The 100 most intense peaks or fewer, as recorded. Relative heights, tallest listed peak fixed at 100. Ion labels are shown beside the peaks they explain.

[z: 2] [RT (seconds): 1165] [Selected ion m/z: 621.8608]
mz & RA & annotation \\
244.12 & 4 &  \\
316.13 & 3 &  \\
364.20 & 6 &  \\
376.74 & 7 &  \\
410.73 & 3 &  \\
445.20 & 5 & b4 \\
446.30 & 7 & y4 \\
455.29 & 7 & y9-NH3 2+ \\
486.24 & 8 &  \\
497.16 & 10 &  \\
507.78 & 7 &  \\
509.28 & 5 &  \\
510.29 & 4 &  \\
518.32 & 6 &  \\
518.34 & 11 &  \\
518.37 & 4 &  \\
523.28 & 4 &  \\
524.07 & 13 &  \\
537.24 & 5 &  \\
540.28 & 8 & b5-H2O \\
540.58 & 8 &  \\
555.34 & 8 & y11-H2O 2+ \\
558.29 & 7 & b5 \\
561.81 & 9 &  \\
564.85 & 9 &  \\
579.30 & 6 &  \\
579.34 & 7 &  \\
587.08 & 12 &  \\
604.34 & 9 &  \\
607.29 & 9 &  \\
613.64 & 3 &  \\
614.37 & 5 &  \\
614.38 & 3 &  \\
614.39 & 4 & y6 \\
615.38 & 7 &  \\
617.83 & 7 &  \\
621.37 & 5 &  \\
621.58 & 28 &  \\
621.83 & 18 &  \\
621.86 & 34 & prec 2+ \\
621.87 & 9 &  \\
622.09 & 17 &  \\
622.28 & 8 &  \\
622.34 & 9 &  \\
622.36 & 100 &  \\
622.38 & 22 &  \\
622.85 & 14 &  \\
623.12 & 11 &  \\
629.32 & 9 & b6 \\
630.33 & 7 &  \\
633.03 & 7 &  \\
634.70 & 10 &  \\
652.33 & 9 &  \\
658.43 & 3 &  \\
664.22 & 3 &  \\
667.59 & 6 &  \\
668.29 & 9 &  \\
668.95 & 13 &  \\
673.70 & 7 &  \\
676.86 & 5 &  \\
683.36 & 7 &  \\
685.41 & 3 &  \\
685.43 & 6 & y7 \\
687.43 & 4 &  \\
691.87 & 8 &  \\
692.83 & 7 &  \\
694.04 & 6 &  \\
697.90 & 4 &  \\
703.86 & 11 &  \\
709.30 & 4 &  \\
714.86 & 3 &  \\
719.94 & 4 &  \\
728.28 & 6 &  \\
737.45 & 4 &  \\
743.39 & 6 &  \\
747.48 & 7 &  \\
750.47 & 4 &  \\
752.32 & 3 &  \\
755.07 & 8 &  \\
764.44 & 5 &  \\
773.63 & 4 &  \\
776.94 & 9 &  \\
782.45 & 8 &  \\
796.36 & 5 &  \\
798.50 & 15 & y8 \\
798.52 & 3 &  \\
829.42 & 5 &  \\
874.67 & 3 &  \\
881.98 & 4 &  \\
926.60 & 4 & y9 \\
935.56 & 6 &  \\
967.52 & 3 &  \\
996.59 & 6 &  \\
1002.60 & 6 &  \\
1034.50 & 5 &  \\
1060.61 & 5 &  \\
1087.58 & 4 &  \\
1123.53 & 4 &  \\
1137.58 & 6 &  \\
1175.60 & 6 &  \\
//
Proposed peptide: DNSKLAPALSVK
Estimated confidence: high
Theoretical neutral mass: 1241.6980 Da | Precursor error: +7.3 ppm | Precursor neutral mass: 1241.707 Da

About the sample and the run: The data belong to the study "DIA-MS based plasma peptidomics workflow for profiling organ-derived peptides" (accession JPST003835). Source species: Mus musculus. Experimental condition: material: liver; extract: endogenous peptide extract. The experiment did not involve protease digestion of the sample. Tandem mass spectra were obtained on timsTOF HT.